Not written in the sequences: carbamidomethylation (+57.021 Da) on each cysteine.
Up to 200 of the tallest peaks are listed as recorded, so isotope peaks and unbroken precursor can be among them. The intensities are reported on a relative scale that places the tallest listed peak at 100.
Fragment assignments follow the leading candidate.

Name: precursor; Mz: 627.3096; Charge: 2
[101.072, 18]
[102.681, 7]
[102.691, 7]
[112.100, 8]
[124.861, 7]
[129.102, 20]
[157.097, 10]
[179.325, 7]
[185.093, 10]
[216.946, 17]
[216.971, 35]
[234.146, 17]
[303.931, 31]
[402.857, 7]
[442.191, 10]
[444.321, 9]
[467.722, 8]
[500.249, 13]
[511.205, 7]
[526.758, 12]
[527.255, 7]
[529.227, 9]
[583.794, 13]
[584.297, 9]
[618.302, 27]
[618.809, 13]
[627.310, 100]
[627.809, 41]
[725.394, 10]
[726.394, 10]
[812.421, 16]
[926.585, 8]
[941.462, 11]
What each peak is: 101.07 -> Q immonium, 129.10 -> y1-H2O, 157.10 -> a2, 185.09 -> b2, 234.15 -> y2, 442.19 -> b4, 500.25 -> y4, 526.76 -> y9-NH3^2, 527.26 -> y9-NH3^2 isotope, 529.23 -> b5, 583.79 -> y10^2, 584.30 -> y10^2 isotope, 618.30 -> precursor-H2O^2, 618.81 -> precursor-H2O^2 isotope, 627.31 -> precursor^2, 627.81 -> precursor^2 isotope, 725.39 -> y6, 812.42 -> y7, 941.46 -> y8
Best match: SPQESPKHESK
Reliability: secure
Chemical formula: C52H84N16O20
Calculated monoisotopic mass: 1252.6048 Da
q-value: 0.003
From protein: Sorbin and SH3 domain-containing protein 1 (Sorbs1, Q62417)

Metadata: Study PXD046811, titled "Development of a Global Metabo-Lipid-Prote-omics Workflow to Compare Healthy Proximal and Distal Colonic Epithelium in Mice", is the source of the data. The sample comes from Mus musculus. Sample details: genotype: wild type; health: healthy. For digestion, trypsin was used. Instrument: Q Exactive HF-X; fragmentation: HCD.